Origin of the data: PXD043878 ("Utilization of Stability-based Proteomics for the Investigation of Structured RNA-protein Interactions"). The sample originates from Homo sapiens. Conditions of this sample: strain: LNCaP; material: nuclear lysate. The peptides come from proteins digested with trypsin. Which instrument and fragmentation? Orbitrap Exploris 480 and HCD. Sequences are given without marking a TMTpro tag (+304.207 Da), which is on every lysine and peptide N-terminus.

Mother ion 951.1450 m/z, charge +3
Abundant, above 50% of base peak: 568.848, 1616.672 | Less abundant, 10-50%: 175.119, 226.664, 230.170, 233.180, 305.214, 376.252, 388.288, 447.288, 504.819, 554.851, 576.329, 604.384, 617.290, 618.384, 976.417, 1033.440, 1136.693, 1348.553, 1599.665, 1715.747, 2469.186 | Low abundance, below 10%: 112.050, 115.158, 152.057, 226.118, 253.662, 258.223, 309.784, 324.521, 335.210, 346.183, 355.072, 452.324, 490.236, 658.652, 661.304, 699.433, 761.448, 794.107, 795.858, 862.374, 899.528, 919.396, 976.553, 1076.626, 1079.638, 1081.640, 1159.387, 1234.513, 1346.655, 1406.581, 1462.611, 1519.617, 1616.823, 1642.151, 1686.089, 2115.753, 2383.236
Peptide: AAEKQVPGGGGGGGSGGGGGSGGGGSGGGR - 99%
PTMs: only the fixed ones
Molecular formula: C101[13C]14H189N37[15N]4O43
Monoisotopic mass: 2850.4214 Da
Precursor error: -2.9 ppm
Share of listed intensity explained: 55%
Source protein: Signal recognition particle subunit SRP68 (SRP68, Q9UHB9)
Location: 2-31
Observed mass: 2850.413 Da
Assignments:
| m/z | ion |
|---|---|
| 175.12 | y1 |
| 305.21 | intact tag |
| 346.18 | y4 |
| 376.25 | b1 |
| 447.29 | b2 |
| 490.24 | y6 |
| 504.82 | b4++ |
| 568.85 | b5++ |
| 576.33 | b3 |
| 618.38 | b6++ |
| 661.30 | y9 |
| 761.45 | int. AEKQ |
| 862.37 | y12 |
| 919.40 | y13 |
| 976.42 | y14 |
| 1033.44 | y15 |
| 1136.69 | b5 |
| 1234.51 | y18 |
| 1348.55 | y20 |
| 1462.61 | y22 |
| 1519.62 | y23 |
| 1616.67 | y24 |
| 1715.75 | y25 |